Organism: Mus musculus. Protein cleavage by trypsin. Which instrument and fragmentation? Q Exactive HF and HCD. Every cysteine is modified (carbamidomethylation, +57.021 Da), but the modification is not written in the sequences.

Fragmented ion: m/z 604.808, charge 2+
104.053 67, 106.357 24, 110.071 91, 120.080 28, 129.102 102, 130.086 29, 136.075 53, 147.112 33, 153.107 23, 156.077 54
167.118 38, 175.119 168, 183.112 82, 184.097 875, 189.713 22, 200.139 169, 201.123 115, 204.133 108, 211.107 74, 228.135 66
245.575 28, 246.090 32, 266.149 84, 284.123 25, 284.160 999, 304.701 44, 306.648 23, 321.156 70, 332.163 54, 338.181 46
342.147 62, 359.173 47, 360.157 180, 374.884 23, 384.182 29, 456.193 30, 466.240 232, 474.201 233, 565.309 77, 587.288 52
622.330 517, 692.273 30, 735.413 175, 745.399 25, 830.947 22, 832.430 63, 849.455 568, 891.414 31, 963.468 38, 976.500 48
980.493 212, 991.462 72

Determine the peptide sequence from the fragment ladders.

Since the precursor at m/z 604.808 has charge 2+, its neutral mass is 1207.601 Da.

y series, C-terminal residue first, counted from water plus a proton (19.018):
y1 175.119: +156.101 = R
y2 338.181: +163.062 = Y
y(n) 466.240: +128.059 = a gap that may be Q, or A + G (this step gives no order)
y(n) 565.309: +99.069 = V
y(n) 622.330: +57.021 = G
y(n) 735.413: +113.083 = L/I
y(n) 849.455: +114.042 = N
y(n) 980.493: +131.038 = M
Spacing between the final y ion and MH+: 228.12 = a gap that may be D + L/I, or E + V (this step gives no order)

With a proton (1.007) as the starting point, the b ladder from the N-terminus reads:
b(n) 360.157: +359.150 = a gap that this step does not resolve
b(n) 474.201: +114.044 = N
b(n) 587.288: +113.087 = L/I

Result: [gap 228.12]MNLGV[gap 128.059]YR, incomplete where a mass is shown. Each L may be isoleucine.

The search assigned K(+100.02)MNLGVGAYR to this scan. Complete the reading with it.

Gap 228.12 -> K(+100.02) (228.111)
Gap 128.059 -> GA (128.059)
Its calculated mass is 1207.602 Da, and the precursor gives 1207.601.

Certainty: 99%
Fragment assignments: 849.455 (y8) | 622.330 (y6) | 474.201 (b3) | 466.240 (y4) | 980.493 (y9) | 360.157 (b2) | 735.413 (y7) | 200.139 (internal NL-CO) | 175.119 (y1) | 201.123 (a1) | 565.309 (y5) | 321.156 (y2-NH3) | 104.053 (immonium M) | 228.135 (internal NL) | 832.430 (y8-NH3) | 342.147 (b2-H2O) | 332.163 (a2) | 136.075 (immonium Y) | 587.288 (b4) | 359.173 (internal MNL) | 338.181 (y2) | 963.468 (y9-NH3) | 246.090 (internal MN) | 456.193 (b3-H2O)